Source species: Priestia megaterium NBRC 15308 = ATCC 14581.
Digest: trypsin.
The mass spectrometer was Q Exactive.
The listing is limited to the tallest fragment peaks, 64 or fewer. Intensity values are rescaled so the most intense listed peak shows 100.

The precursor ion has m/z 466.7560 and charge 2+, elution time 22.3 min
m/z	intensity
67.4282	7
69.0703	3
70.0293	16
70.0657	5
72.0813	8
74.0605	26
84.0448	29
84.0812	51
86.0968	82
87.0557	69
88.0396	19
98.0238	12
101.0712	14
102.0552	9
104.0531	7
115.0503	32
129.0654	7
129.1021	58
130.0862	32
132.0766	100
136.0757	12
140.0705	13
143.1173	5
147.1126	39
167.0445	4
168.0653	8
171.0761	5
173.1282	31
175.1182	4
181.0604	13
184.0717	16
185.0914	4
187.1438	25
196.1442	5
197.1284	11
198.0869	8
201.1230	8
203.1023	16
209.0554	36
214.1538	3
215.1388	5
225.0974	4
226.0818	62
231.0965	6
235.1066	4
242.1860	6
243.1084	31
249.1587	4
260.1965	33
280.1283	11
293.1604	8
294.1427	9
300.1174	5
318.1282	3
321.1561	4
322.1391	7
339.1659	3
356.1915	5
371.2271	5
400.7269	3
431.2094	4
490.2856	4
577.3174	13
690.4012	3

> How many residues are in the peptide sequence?
A total of 8 residues.

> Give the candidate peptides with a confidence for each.
NQLSTELK [99%]

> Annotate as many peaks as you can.
74.0605 -> imm(T); 84.0448 -> imm(E-H2O); 84.0812 -> imm(K-NH3); 86.0968 -> imm(L/I); 87.0557 -> a1; 101.0712 -> imm(Q); 102.0552 -> imm(E); 129.1021 -> y1-H2O; 130.0862 -> y1-NH3; 147.1126 -> y1; 225.0974 -> b2-H2O; 226.0818 -> b2-NH3; 242.1860 -> y2-H2O; 243.1084 -> b2; 260.1965 -> y2; 300.1174 -> internal-STE-H2O; 318.1282 -> internal-STE; 339.1659 -> b3-NH3; 356.1915 -> b3; 371.2271 -> y3-H2O; 400.7269 -> y7-H2O 2+; 431.2094 -> internal-LSTE; 490.2856 -> y4; 577.3174 -> y5; 690.4012 -> y6